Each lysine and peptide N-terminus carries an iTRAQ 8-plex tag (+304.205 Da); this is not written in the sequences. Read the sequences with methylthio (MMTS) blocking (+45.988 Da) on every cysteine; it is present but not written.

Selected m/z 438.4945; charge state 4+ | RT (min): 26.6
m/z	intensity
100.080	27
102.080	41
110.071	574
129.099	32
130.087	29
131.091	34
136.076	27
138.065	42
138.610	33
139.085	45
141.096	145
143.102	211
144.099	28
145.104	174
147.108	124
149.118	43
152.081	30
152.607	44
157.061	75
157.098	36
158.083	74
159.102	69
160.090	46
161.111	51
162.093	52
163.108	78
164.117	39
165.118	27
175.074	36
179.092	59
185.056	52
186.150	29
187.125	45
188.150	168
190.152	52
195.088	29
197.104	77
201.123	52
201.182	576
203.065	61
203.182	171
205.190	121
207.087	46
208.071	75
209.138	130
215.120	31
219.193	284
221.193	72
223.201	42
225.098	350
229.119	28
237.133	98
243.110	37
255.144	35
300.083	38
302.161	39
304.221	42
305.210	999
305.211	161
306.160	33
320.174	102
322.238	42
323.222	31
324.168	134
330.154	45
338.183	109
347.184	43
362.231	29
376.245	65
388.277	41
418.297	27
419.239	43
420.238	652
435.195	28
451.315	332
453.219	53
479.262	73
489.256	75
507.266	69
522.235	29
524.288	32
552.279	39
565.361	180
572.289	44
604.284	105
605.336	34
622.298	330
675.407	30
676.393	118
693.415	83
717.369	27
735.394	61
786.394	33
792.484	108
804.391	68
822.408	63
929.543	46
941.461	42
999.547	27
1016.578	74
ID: DSDLSHVQNK
Estimated confidence: 99%
Modifications: only the fixed ones; Molecular formula: C60[13C]14H123N21[15N]2O25; Calculated mass: 1749.9471 Da; Precursor error: +1.0 ppm; Intensity explained: 35%; Bond coverage: 9 of 9; From protein: Heterogeneous nuclear ribonucleoprotein Q (SYNCRIP, O60506); Organism: Homo sapiens; Precursor neutral mass: 1749.949 Da; Residues whose order the peaks leave open: none
Fragment ions:
110.07  imm. H
305.21  whole tag
324.17  int. SHV
338.18  int. LSH
420.24  b_1
451.32  y_1
489.26  b_2-18
507.27  b_2
565.36  y_2
604.28  b_3-18
622.30  b_3
675.41  y_3-18
676.39  y_3-17
693.42  y_3
717.37  b_4-18
735.39  b_4
792.48  y_4
804.39  b_5-18
822.41  b_5
929.54  y_5
941.46  b_6-18
999.55  y_6-17
1016.58  y_6

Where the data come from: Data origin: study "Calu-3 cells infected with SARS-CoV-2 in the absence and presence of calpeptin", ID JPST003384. Source organism: Homo sapiens. Recorded for this sample: strain: Calu-3; material: cells. Digested with trypsin. Instrument for these spectra: TripleTOF 5600.